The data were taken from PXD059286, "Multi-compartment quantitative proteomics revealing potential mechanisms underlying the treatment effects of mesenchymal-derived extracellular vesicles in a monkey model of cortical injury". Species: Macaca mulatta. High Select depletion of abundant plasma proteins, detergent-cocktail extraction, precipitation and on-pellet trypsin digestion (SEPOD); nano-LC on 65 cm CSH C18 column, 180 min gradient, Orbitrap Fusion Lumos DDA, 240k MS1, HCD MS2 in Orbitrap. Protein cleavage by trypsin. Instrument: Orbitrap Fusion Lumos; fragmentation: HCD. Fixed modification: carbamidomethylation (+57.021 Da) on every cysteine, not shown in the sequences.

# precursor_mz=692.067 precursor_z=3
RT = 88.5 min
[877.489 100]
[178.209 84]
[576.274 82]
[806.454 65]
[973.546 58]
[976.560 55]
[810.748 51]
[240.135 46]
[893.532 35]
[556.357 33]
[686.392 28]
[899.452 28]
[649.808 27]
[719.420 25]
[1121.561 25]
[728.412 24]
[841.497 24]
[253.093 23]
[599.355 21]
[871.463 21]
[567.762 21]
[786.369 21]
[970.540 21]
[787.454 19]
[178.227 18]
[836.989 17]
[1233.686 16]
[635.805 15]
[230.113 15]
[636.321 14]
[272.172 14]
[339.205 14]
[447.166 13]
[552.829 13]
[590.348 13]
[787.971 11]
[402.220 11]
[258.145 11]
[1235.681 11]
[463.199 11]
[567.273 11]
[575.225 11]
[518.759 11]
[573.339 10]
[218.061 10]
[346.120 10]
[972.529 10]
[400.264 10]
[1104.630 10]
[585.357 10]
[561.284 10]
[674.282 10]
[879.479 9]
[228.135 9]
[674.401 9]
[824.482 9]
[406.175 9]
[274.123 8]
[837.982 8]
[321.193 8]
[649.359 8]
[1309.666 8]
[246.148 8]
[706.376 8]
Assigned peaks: 272.172 = y2 +PR | 400.264 = y3 +K | 556.357 = y5 +GV | 719.420 = y6 +Y | 806.454 = y7 +S | 877.489 = y8 +A | 976.560 = y9 +V | 552.829 = y10^2+ +K | 1233.686 = y11 +E | 787.454 = y14^2+ +NLI | 836.989 = y15^2+ +V | 893.532 = y16^2+ +L | 973.546 = y17^2+ +C | 402.220 = b3 +KCL | 728.412 = b6 +VNL | 841.497 = b7 +I | 970.540 = b8 +E | 599.355 = b10^2+ +KV | 590.348 = b10-H2O^2+ | 686.392 = precursor-NH3^3+ | 228.135 = int(NL) | 240.135 = int(EK-H2O) | 258.145 = int(EK) | 274.123 = int(CL)
Candidates, best first: {"KCLVNLIEKVASYGVKPR": "secure"}
Modifications: only the fixed ones | Calculated monoisotopic mass: 2073.1769 Da | Intensity explained: 49% | Bond coverage: 14 of 17 | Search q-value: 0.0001 | Measured neutral mass: 2073.179 Da | Order not shown by the fragments: N5-L6, G14-V15, P17-R18